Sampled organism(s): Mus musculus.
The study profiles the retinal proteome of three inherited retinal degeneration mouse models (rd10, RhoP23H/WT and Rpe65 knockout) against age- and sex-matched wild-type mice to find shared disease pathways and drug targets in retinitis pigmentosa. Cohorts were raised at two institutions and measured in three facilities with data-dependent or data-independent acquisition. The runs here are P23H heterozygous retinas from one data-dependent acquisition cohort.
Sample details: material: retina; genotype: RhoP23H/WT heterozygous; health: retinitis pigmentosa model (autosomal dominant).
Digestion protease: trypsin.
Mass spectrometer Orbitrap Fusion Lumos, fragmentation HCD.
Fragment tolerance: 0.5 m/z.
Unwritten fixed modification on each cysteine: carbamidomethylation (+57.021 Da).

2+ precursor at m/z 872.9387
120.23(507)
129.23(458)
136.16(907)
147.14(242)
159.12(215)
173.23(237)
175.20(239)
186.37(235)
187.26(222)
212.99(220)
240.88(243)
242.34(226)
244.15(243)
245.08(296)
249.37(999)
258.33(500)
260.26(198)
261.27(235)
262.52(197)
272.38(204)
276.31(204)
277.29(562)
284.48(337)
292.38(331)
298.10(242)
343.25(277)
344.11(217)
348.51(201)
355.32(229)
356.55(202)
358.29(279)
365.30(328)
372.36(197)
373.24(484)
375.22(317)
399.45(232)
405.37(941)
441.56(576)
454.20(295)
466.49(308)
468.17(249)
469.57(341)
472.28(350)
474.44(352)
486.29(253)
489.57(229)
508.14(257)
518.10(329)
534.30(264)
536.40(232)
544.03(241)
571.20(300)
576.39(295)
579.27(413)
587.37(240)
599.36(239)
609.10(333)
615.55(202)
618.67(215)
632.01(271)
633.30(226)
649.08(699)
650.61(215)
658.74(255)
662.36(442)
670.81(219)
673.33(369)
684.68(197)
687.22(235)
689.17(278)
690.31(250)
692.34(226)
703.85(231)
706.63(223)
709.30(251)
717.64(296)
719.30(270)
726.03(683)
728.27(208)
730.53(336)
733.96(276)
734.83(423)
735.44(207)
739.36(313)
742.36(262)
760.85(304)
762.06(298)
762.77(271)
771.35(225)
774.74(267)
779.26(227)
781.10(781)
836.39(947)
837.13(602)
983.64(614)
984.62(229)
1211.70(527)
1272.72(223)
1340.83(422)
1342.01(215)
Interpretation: IYQEDIFPCLTFAK (99%)
Elemental formula: C82H121N17O23S
Monoisotopic mass: 1743.8542 Da
Mass error: +5.0 ppm
Bond coverage: 10 of 13
Source protein: Rab-3A-interacting protein (Rab3ip, Q68EF0)
Organism: Mus musculus
Precursor neutral mass: 1743.863 Da
Order not fixed by the main ion series: I1-Y2, D5-I6, F12-A13
Annotation:
m/z 147.14: y1
m/z 365.30: y3
m/z 466.49: y4
m/z 579.27: y5
m/z 739.36: y6
m/z 836.39: y7
m/z 983.64: y8
m/z 1211.70: y10
m/z 1340.83: y11
m/z 277.29: b2
m/z 405.37: b3
m/z 534.30: b4
m/z 129.23: y1-H2O
m/z 249.37: a2
m/z 120.23: F immonium
m/z 136.16: Y immonium
m/z 984.62: y8 M+1
m/z 1342.01: y11 M+1